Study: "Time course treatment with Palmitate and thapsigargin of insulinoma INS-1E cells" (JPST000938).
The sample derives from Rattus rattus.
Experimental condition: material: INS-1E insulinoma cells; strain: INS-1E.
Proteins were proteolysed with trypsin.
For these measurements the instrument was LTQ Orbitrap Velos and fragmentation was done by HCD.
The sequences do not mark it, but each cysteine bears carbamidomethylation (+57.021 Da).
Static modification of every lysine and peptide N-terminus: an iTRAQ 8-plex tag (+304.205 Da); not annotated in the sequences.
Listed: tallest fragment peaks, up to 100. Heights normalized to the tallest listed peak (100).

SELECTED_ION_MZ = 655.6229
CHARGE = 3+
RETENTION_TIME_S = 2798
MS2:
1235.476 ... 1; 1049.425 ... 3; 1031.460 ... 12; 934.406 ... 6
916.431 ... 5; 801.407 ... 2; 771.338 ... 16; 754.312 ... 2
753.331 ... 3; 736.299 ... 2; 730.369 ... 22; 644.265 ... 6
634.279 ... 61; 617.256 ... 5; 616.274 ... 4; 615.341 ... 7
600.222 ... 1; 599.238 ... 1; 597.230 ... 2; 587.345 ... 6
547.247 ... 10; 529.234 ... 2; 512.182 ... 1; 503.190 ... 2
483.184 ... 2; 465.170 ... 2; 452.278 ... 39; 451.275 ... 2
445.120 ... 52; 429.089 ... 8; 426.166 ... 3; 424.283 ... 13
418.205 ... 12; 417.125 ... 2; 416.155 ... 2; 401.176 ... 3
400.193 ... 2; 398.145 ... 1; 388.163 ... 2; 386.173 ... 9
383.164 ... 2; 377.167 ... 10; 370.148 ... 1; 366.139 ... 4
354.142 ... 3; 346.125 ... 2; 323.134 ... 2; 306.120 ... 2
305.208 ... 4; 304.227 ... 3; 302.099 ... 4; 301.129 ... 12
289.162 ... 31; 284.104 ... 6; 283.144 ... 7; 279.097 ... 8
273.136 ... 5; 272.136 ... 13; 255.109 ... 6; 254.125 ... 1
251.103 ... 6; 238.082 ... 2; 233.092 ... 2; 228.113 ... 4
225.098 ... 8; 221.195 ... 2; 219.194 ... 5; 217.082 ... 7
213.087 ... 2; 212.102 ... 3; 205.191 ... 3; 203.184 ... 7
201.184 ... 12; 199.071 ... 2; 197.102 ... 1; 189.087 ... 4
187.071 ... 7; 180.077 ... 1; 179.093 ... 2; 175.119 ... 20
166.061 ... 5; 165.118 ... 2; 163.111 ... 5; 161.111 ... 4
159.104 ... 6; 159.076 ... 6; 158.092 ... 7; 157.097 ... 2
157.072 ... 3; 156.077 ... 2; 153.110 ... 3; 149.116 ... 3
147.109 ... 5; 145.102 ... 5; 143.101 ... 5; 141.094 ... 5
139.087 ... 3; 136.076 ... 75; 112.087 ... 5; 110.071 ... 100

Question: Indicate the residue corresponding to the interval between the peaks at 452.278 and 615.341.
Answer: The two peaks differ by 163.063; this matches tyrosine (Y), residue mass 163.063.

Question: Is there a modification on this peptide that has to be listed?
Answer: No, none to report.

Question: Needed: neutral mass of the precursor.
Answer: Computed: 1963.847 Da. Method: (m/z − 1.00728) × 3.

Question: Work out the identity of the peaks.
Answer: 175.119 (y1) | 289.162 (y2) | 418.205 (y3) | 547.247 (y4) | 634.279 (y5) | 771.338 (y6) | 386.173 (y6 2+) | 934.406 (y7) | 1049.425 (y8) | 1235.476 (y10) | 452.278 (b1) | 615.341 (b2) | 730.369 (b3) | 801.407 (b4) | 916.431 (b5) | 1031.460 (b6) | 158.092 (y1-NH3) | 272.136 (y2-NH3) | 400.193 (y3-H2O) | 401.176 (y3-NH3) | 529.234 (y4-H2O) | 616.274 (y5-H2O) | 617.256 (y5-NH3) | 753.331 (y6-H2O) | 754.312 (y6-NH3) | 377.167 (y6-H2O 2+) | 424.283 (a1) | 587.345 (a2) | 159.076 (int. DA-CO) | 187.071 (int. DA) | 189.087 (int. SE-CO) | 197.102 (int. HS-CO) | 199.071 (int. SE-H2O) | 217.082 (int. SE) | 225.098 (int. HS) | 251.103 (int. YD-CO) | 273.136 (int. YH-CO) | 279.097 (int. YD) | 301.129 (int. YH) | 302.099 (int. DAD) | 346.125 (int. SEE) | 354.142 (int. HSE) | 370.148 (int. YHS-H2O) | 388.163 (int. YHS) | 416.155 (int. DYH) | 417.125 (int. DADD) | 483.184 (int. HSEE) | 503.190 (int. DYHS) | 110.071 (imm(H)) | 112.087 (imm(R-NH3)) | 136.076 (imm(Y)) | 305.208 (cleaved tag)

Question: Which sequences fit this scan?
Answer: FYDADDYHSEENR
Confidence: 99%
Alternative assignments: none close

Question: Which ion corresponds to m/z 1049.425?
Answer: The signal at m/z 1049.425 is annotated y8: the last 8 residues (DYHSEENR), charge 1+.

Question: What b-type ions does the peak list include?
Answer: b1, b2, b3, b4, b5 and b6.

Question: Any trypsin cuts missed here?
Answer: Missed cleavages: none.